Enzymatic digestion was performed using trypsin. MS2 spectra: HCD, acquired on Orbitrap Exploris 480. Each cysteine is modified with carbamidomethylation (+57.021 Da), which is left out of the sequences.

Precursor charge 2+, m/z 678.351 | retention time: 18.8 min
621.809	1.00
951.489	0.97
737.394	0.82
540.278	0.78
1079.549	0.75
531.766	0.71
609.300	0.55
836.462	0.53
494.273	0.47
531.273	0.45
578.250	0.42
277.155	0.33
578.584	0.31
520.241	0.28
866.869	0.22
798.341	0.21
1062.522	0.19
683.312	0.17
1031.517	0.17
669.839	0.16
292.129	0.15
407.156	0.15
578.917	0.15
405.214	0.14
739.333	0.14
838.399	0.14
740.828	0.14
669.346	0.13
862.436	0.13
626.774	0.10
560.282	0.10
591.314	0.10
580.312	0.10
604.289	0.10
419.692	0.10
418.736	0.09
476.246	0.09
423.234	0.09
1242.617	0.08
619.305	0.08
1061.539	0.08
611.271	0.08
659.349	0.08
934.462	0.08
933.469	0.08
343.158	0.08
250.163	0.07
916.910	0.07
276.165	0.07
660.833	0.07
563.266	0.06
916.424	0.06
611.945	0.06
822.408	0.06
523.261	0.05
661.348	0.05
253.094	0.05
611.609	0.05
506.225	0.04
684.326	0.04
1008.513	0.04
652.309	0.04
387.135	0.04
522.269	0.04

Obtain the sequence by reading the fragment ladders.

From precursor m/z 678.351 and charge 2+, the neutral mass comes to 1354.687 Da.

In the y series, reading runs from the C-terminus and begins at water plus a proton (19.018):
y2 276.165: +257.147 = perhaps E + K, or R + T (order unknown)
y3 423.234: +147.069 = F
y4 494.273: +71.039 = A
y5 609.300: +115.027 = D
y6 737.394: +128.094 = K
y7 836.462: +99.068 = V
y8 951.489: +115.027 = D
y9 1079.549: +128.060 = Q
y10 1242.617: +163.068 = Y
How far from the last y ion to MH+? 113.08 = L/I

b ladder from the N-terminus, baseline proton = 1.007:
b2 277.155: +276.148 = perhaps L/I + Y (order unknown)
b3 405.214: +128.059 = Q
b4 520.241: +115.027 = D
b5 619.305: +99.064 = V
b7 862.436: +243.131 = perhaps D + K, or R + S (order unknown)
b8 933.469: +71.033 = A
Last b ion to MH+ minus water: 404.22 = an unread stretch

Partial sequence: LYQDVKDAF<gap 257.147>. Any L could be I.

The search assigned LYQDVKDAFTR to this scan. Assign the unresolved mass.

The gap of 257.147 is TR, calculated 257.149.
Whole peptide: calculated 1354.688 Da, measured 1354.687.

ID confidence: near certain, 99%
Fragment assignments: 276.165 [y_2]; 277.155 [b_2]; 292.129 [int. YQ]; 405.214 [b_3]; 407.156 [int. YQD]; 418.736 [y_7(2+)]; 423.234 [y_3]; 476.246 [y_8(2+)]; 494.273 [y_4]; 506.225 [int. YQDV]; 520.241 [b_4]; 531.273 [y_9-H2O(2+)]; 531.766 [b_9-H2O(2+)]; 540.278 [y_9(2+)]; 591.314 [a_5]; 609.300 [y_5]; 619.305 [b_5]; 621.809 [y_10(2+)]; 669.346 [p-H2O(2+)]; 669.839 [p-NH3(2+)]; 737.394 [y_6]; 836.462 [y_7]; 862.436 [b_7]; 933.469 [b_8]; 934.462 [y_8-NH3]; 951.489 [y_8]; 1061.539 [y_9-H2O]; 1062.522 [b_9-H2O]; 1079.549 [y_9]; 1242.617 [y_10]